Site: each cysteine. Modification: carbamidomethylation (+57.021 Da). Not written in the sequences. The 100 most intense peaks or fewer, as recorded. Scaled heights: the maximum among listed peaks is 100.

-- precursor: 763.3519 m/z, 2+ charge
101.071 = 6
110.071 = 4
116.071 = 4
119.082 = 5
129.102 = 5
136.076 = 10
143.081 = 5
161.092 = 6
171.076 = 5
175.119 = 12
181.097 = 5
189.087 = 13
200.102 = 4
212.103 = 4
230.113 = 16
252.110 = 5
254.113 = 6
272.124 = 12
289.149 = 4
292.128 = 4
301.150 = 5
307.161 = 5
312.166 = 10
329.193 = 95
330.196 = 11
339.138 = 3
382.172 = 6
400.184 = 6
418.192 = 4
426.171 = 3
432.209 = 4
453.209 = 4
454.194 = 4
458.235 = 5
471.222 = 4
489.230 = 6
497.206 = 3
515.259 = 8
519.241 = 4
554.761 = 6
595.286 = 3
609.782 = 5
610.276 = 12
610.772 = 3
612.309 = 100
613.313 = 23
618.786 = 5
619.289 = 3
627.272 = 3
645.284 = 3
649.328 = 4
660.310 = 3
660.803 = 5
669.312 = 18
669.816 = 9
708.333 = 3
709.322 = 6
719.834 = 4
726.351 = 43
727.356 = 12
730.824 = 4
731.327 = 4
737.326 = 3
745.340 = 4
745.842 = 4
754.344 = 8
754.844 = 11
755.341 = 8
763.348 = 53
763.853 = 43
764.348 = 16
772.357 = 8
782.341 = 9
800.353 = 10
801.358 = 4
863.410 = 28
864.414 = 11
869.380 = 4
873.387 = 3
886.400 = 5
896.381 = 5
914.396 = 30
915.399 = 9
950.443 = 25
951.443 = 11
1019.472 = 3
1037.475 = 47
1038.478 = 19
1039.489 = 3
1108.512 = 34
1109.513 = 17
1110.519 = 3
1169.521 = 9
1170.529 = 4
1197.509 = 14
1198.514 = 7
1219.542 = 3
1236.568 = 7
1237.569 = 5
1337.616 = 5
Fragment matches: 612.31 -> y6 | 329.19 -> y3 | 763.35 -> precursor²⁺ | 1037.48 -> y10 | 763.85 -> precursor²⁺ 13C | 726.35 -> y7 | 1108.51 -> y11 | 914.40 -> b9 | 863.41 -> y8 | 950.44 -> y9 | 613.31 -> y6 13C | 1038.48 -> y10 13C | 669.31 -> y13²⁺ | 1109.51 -> y11 13C | 230.11 -> int. TQ | 764.35 -> precursor²⁺ 13C2 | 1197.51 -> b12 | 189.09 -> b2 | 272.12 -> b3-H2O | 610.28 -> y12-NH3²⁺ | 727.36 -> y7 13C | 175.12 -> y1 | 330.20 -> y3 13C | 864.41 -> y8 13C | 754.84 -> precursor-NH3²⁺ | 951.44 -> y9 13C | 800.35 -> b8 | 312.17 -> y3-NH3 | 915.40 -> b9 13C | 669.82 -> y13²⁺ 13C | 782.34 -> b8-H2O | 1169.52 -> a12 | 754.34 -> precursor-H2O²⁺ | 755.34 -> precursor-NH3²⁺ 13C | 515.26 -> y5 | 772.36 -> a8 | 1236.57 -> y12 | 1198.51 -> b12 13C | 400.18 -> b4-H2O | 161.09 -> a2 | 489.23 -> b5 | 101.07 -> imm(Q) | 554.76 -> y11²⁺ | 709.32 -> y7-NH3 | 458.24 -> y4 | 886.40 -> a9 | 171.08 -> b2-H2O | 660.80 -> y13-NH3²⁺ | 252.11 -> int. HN | 1337.62 -> y13 | 618.79 -> y12²⁺ | 301.15 -> int. TQA | 896.38 -> b9-H2O | 609.78 -> y12-H2O²⁺ | 1237.57 -> y12 13C | 418.19 -> b4 | 801.36 -> b8 13C | 471.22 -> b5-H2O | 1170.53 -> a12 13C | 719.83 -> y14²⁺ | 110.07 -> imm(H) | 432.21 -> y8²⁺ | 200.10 -> int. QA | 212.10 -> int. NP | 519.24 -> y10²⁺ | 619.29 -> y12²⁺ 13C | 1219.54 -> y12-NH3 | 595.29 -> y6-NH3 | 426.17 -> int. SSHN | 610.77 -> y12-NH3²⁺ 13C | 645.28 -> b7-H2O | 339.14 -> int. SHN | 1019.47 -> y10-H2O | 660.31 -> y13-H2O²⁺ | 1110.52 -> y11 13C2 | 1039.49 -> y10 13C2
Best match: STTQASSHNPGEPGR - 99%
Calculated mass: 1524.6917 Da
Mass error: -1.6 ppm
Explained intensity: 90%
Cleavages seen: 13 of 14
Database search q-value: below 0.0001
Species: Homo sapiens

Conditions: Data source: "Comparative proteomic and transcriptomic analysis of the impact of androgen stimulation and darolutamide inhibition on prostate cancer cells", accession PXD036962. Source species: Homo sapiens. Conditions of this sample: strain: VCaP; material: prostate cancer cell line. Proteins were subjected to digestion with trypsin. The fragmentation method was HCD, and the measurements were made on Q Exactive Plus.